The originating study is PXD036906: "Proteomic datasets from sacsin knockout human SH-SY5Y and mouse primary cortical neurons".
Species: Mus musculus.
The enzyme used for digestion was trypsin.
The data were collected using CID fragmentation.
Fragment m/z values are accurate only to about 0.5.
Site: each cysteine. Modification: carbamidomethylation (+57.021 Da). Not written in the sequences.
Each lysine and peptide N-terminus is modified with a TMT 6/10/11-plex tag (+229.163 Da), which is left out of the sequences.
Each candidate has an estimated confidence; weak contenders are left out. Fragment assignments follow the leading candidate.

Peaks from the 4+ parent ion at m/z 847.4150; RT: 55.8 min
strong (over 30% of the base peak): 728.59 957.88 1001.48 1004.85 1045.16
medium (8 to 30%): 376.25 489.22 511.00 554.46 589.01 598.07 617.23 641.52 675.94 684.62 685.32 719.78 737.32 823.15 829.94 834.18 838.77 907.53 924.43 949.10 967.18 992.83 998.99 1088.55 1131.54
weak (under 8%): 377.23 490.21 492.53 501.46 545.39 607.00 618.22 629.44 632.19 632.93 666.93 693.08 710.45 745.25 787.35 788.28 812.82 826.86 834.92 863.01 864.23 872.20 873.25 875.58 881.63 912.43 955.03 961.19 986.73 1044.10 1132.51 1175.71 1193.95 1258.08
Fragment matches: 376.25 = y1, 377.23 = y1 13C, 489.22 = y2, 490.21 = y2 13C, 617.23 = y3, 618.22 = y3 13C, 629.44 = y8 2+, 737.32 = b13 2+ or y10 2+, 745.25 = y4, 787.35 = y11 2+, 823.15 = y12 2+, 907.53 = b17 2+, 957.88 = b18 2+ or y15 2+, 1001.48 = y6 or b19 2+, 1088.55 = y18 2+, 1131.54 = y19 2+
First choice: MAEESSSSSSSSSPTAATSQQQQQQQLK [very high, 99%]
Modifications: only the fixed ones
Elemental formula: C130[13C]8H230N38[15N]2O56S
Cleavages seen: 9 of 27
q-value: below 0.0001
Neutral mass: 3385.631 Da
Order not fixed by the main ion series: M1-S9, S11-A16, T18-Q20